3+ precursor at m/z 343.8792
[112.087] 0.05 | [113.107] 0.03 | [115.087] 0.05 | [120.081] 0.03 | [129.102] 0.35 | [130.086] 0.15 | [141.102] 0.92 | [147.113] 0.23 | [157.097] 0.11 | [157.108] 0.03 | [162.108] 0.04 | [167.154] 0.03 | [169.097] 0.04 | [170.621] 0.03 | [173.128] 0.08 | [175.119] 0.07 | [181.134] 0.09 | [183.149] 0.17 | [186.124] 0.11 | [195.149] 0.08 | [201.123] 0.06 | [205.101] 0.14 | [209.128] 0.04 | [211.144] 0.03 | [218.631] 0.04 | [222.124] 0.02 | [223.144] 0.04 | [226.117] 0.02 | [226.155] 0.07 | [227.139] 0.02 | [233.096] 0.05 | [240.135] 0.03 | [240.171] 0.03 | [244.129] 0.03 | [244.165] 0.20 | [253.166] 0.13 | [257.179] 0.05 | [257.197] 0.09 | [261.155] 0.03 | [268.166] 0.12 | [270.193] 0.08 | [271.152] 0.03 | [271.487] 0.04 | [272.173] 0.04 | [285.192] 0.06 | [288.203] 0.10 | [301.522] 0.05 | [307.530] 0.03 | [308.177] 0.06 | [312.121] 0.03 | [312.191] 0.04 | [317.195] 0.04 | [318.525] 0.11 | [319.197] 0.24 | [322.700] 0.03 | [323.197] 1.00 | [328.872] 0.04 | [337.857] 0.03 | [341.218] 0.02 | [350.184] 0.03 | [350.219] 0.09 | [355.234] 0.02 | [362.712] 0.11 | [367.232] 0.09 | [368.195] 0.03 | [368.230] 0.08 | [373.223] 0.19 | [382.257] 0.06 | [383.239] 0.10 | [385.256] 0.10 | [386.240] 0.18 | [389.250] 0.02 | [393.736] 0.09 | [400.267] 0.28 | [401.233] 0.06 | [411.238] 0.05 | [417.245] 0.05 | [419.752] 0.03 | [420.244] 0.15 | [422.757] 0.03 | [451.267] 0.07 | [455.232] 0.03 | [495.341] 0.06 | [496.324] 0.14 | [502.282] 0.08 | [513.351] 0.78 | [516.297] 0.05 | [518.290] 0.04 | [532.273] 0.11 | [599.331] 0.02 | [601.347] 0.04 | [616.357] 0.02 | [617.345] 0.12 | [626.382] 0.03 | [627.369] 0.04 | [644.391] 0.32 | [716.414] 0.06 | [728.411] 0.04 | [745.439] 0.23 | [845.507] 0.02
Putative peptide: (cam)-KVTMLRPK
Probability correct: 55%
Alternatives: K(cam)VTMLRPK (35%)
Too few site-determining ions to place the modification firmly.
Protein: Double-strand break repair protein MRE11 (MRE11, P49959)
Residues: 197-204
Interpreted peaks (first sequence): 147.113 [y1] | 244.165 [y2] | 400.267 [y3] | 513.351 [y4] | 257.179 [y4^2] | 644.391 [y5] | 322.700 [y5^2] | 745.439 [y6] | 373.223 [y6^2] | 422.757 [y7^2] | 186.124 [b1] | 285.192 [b2] | 386.240 [b3] | 393.736 [b6^2] | 129.102 [y1-H2O] | 130.086 [y1-NH3] | 226.155 [y2-H2O] | 227.139 [y2-NH3] | 382.257 [y3-H2O] | 383.239 [y3-NH3] | 495.341 [y4-H2O] | 496.324 [y4-NH3] | 627.369 [y5-NH3] | 728.411 [y6-NH3] | 268.166 [b2-NH3] | 368.230 [b3-H2O] | 257.197 [a2] | 401.233 [internal MLR] | 502.282 [internal TMLR] | 112.087 [Imm-R-NH3]

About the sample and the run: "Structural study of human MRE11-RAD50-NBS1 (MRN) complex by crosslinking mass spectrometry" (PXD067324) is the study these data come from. This sample is of Homo sapiens origin. Conditions of this sample: material: purified recombinant MRN complex with ATM and DNA; strain: Expi293F (expression host); treatment: BS3 crosslinking with 80 bp dsDNA, ATP and ATM; extract: in-gel trypsin digest. The peptides result from digestion with trypsin. The instrument was Orbitrap Exploris 480. Charge deconvolution was applied to those fragments whose charge was readable.